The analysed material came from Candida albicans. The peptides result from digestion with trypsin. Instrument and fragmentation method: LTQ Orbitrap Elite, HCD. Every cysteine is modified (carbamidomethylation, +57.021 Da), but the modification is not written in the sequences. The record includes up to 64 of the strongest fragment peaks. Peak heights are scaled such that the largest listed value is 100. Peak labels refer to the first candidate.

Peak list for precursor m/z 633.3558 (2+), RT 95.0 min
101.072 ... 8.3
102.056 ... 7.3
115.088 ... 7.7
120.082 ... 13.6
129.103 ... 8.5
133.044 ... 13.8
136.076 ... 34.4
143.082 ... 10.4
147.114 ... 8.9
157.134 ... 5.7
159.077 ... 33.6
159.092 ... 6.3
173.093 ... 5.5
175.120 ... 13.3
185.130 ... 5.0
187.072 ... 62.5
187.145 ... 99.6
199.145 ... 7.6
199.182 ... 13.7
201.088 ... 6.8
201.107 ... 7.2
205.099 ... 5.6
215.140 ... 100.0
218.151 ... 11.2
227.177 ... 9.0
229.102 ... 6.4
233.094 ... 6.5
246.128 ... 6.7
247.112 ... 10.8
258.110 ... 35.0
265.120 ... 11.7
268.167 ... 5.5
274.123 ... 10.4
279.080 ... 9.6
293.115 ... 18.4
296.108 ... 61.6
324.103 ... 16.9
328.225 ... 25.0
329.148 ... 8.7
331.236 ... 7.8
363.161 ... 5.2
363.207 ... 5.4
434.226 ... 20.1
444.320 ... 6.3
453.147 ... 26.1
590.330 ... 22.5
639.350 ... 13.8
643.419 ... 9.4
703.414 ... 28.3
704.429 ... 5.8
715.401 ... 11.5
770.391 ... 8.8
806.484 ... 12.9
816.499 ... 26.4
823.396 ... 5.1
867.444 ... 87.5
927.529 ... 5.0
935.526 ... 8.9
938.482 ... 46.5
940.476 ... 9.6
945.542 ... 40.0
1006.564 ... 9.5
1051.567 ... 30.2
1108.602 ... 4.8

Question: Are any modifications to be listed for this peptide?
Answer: No, nothing to report.

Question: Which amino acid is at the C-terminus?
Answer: Residue: arginine (R).

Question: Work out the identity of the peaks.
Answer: 175.120 y1 +R, 639.350 y5, 770.391 y6 +M, 867.444 y7 +P, 434.226 y7++, 938.482 y8 +A, 1051.567 y9 +I, 215.140 b2 +TL, 328.225 b3 +I, 187.145 a2, 157.134 int(IA-CO), 185.130 int(IA), 199.182 int(LI-CO), 201.107 int(PM-CO), 227.177 int(LI), 229.102 int(PM), 136.076 immonium Y

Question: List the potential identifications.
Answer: TLIAPMTSIYR [0.99]
Looks chimeric with: DAAAEYAQLLAK, 2+, precursor 632.34. Ions: 147.114 y1, 187.072 b2, 218.151 y2, 258.110 b3, 329.148 b4, 331.236 y3, 444.320 y4, 643.419 y6, 806.484 y7, 935.526 y8, 1006.564 y9